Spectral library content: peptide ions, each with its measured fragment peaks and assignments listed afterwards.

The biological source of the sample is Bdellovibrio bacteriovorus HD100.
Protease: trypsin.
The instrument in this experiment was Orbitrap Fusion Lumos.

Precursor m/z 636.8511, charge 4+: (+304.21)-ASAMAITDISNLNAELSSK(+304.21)
m=736.397;h=1.000 "b5" / m=226.825;h=0.738 / m=625.383;h=0.498 "y3" / m=665.361;h=0.474 "b4" / m=451.320;h=0.408 "y1"
m=538.351;h=0.370 "y2" / m=534.321;h=0.317 "b3" / m=738.468;h=0.213 "y4" / m=368.703;h=0.207 / m=604.877;h=0.133
m=849.478;h=0.126 "b6" / m=632.324;h=0.118 / m=466.764;h=0.110 / m=1065.550;h=0.110 "b8" / m=867.506;h=0.107 "y5"
m=745.290;h=0.104 / m=735.397;h=0.098 / m=226.810;h=0.096 / m=230.169;h=0.081 / m=330.164;h=0.079 "int ITD"
m=2180.813;h=0.078 / m=884.402;h=0.073 / m=415.824;h=0.073 / m=1241.892;h=0.072 / m=500.245;h=0.071
m=2036.501;h=0.071 / m=524.279;h=0.070 / m=305.213;h=0.070 "whole tag" / m=938.542;h=0.069 "y6" / m=524.739;h=0.066
m=2000.598;h=0.064 / m=425.241;h=0.063 / m=1347.285;h=0.061 / m=624.379;h=0.061 / m=452.316;h=0.059
m=517.600;h=0.053 / m=395.092;h=0.053 / m=347.398;h=0.050
Posterior probability: 0.99

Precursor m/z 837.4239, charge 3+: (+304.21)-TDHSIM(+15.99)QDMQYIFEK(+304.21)
m=624.794;h=1.000 "b8²⁺" / m=226.821;h=0.972 / m=451.318;h=0.807 "y1" / m=727.430;h=0.803 "y3" / m=592.795;h=0.454
m=840.517;h=0.382 "y4" / m=754.844;h=0.359 "b10²⁺ M+1" / m=991.499;h=0.352 / m=580.360;h=0.350 "y2" / m=503.251;h=0.349 "b6²⁺"
m=754.339;h=0.346 "b10²⁺" / m=690.314;h=0.317 "b9²⁺" / m=373.193;h=0.293 "b4²⁺" / m=858.457;h=0.278 "b5" / m=745.377;h=0.251 "b4"
m=698.827;h=0.245 / m=1003.577;h=0.233 "y5" / m=1512.861;h=0.232 / m=521.289;h=0.227 "b2" / m=552.797;h=0.222
m=496.251;h=0.196 / m=567.281;h=0.194 "b7²⁺" / m=658.355;h=0.193 / m=1513.844;h=0.172 / m=432.225;h=0.170
m=722.848;h=0.162 / m=364.188;h=0.159 "b4-H2O²⁺" / m=420.729;h=0.155 "b5-H2O²⁺" / m=305.214;h=0.153 "whole tag" / m=722.345;h=0.150
m=511.765;h=0.149 / m=230.170;h=0.143 / m=1104.585;h=0.140 / m=329.678;h=0.139 "b3²⁺" / m=616.287;h=0.137 "b8-NH3²⁺"
m=1519.862;h=0.135 / m=440.738;h=0.127 / m=429.735;h=0.125 "b5²⁺" / m=676.318;h=0.116 / m=748.414;h=0.116
m=1516.862;h=0.114 / m=1518.868;h=0.113 / m=533.325;h=0.111 / m=830.468;h=0.110 "a5" / m=715.417;h=0.104
m=391.127;h=0.100 "int M(+15.99)QD" / m=415.737;h=0.097 / m=359.196;h=0.083 / m=276.100;h=0.079 "int M(+15.99)Q" / m=375.133;h=0.079 "int QDM"
m=471.255;h=0.076 / m=952.508;h=0.074 / m=951.511;h=0.073 / m=941.493;h=0.069 "b6-CH4SO" / m=479.768;h=0.069
m=350.189;h=0.064 / m=1131.632;h=0.063 "y6" / m=963.518;h=0.058 / m=226.834;h=0.056 / m=244.091;h=0.056 "int QD"
m=327.128;h=0.056 / m=1177.044;h=0.052 / m=249.159;h=0.045 / m=299.890;h=0.043 / m=233.180;h=0.040
m=902.473;h=0.038
Posterior probability: 0.99

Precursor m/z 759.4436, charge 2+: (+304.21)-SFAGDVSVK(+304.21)
m=226.822;h=1.000 / m=451.320;h=0.389 "y1" / m=1362.767;h=0.252 / m=1356.761;h=0.251 / m=305.215;h=0.235 "whole tag"
m=299.062;h=0.234 / m=1361.756;h=0.234 / m=589.362;h=0.233 / m=709.420;h=0.228 / m=702.445;h=0.228
m=1357.727;h=0.226 / m=808.487;h=0.221 / m=782.404;h=0.220 "b5" / m=1363.748;h=0.217 / m=968.499;h=0.199 "b7"
m=1360.761;h=0.196 / m=736.489;h=0.195 "y4" / m=1089.571;h=0.193 / m=727.416;h=0.159 / m=376.251;h=0.158
m=230.170;h=0.141 / m=392.246;h=0.135 "b1" / m=534.321;h=0.134 / m=322.187;h=0.134 / m=530.298;h=0.134
m=908.725;h=0.111 / m=475.319;h=0.111 / m=881.464;h=0.110 "b6" / m=637.422;h=0.110 "y3" / m=908.538;h=0.108 "y6"
m=550.386;h=0.105 "y2" / m=750.435;h=0.101 "precursor-H2O²⁺" / m=1359.772;h=0.101 / m=674.449;h=0.100 / m=359.029;h=0.097
m=539.315;h=0.094 "b2" / m=663.366;h=0.091 / m=281.051;h=0.084 / m=233.180;h=0.083 / m=473.278;h=0.078
m=246.156;h=0.077 / m=791.422;h=0.076 / m=1067.571;h=0.076 "b8" / m=348.257;h=0.075 / m=1155.890;h=0.072
m=415.037;h=0.070 / m=638.385;h=0.067 / m=610.354;h=0.065 "b3" / m=1296.731;h=0.065 / m=341.017;h=0.064
m=323.225;h=0.062 / m=1331.678;h=0.062 / m=1332.663;h=0.061 / m=436.254;h=0.060 / m=418.298;h=0.060
m=829.949;h=0.057 / m=239.094;h=0.056 / m=1171.563;h=0.055 / m=431.513;h=0.053 / m=1049.562;h=0.052 "b8-H2O"
m=562.399;h=0.052 / m=822.418;h=0.050
Posterior probability: 0.99

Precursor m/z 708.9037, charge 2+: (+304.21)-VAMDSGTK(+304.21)
m=404.282;h=1.000 "b1" / m=1255.666;h=0.974 / m=696.421;h=0.944 "y4" / m=1261.680;h=0.937 / m=721.387;h=0.809 "b4"
m=1013.524;h=0.688 "y7" / m=1257.664;h=0.685 / m=1260.680;h=0.547 / m=475.319;h=0.465 "b2" / m=376.288;h=0.413 "a1"
m=451.320;h=0.380 "y1" / m=811.448;h=0.372 "y5" / m=606.360;h=0.312 "b3" / m=305.214;h=0.299 "whole tag" / m=942.487;h=0.295 "y6"
m=230.170;h=0.294 / m=609.389;h=0.263 "y3" / m=1187.636;h=0.214 / m=1112.590;h=0.207 / m=808.420;h=0.203 "b5"
m=865.440;h=0.182 "b6" / m=552.367;h=0.160 "y2" / m=699.898;h=0.152 "precursor-H2O²⁺" / m=966.485;h=0.152 "b7" / m=226.816;h=0.142
m=1243.667;h=0.134 / m=1238.641;h=0.113 / m=233.179;h=0.097 / m=1184.629;h=0.096 / m=984.495;h=0.092
m=232.177;h=0.067 / m=388.288;h=0.066 / m=852.388;h=0.057 / m=578.367;h=0.051 "a3" / m=226.833;h=0.051
m=676.904;h=0.051 / m=784.363;h=0.049 / m=948.476;h=0.048 "b7-H2O" / m=678.411;h=0.045 "y4-H2O" / m=938.492;h=0.043 "a7"
m=1169.615;h=0.038 / m=781.353;h=0.037 / m=854.388;h=0.036 / m=780.422;h=0.036 "a5" / m=995.514;h=0.034 "y7-H2O"
m=535.285;h=0.033 / m=541.300;h=0.033 / m=1024.496;h=0.032 / m=922.474;h=0.031 / m=1032.524;h=0.031
m=1026.485;h=0.030 / m=1023.491;h=0.029 / m=304.230;h=0.028 / m=1106.566;h=0.027 / m=624.371;h=0.026
m=1029.514;h=0.026 / m=924.471;h=0.025 "y6-H2O" / m=794.423;h=0.025 "y5-NH3" / m=858.407;h=0.023 / m=623.387;h=0.022
m=695.417;h=0.021 / m=280.037;h=0.021 / m=538.295;h=0.021 / m=454.269;h=0.020 / m=856.399;h=0.020
m=1031.512;h=0.019 / m=954.462;h=0.019 / m=450.313;h=0.019 / m=1100.555;h=0.018 / m=447.322;h=0.018 "a2"
m=247.872;h=0.017 / m=1012.525;h=0.017 / m=467.258;h=0.017 / m=1098.525;h=0.017 / m=1156.045;h=0.016
m=279.238;h=0.015 / m=230.003;h=0.015
Posterior probability: 0.99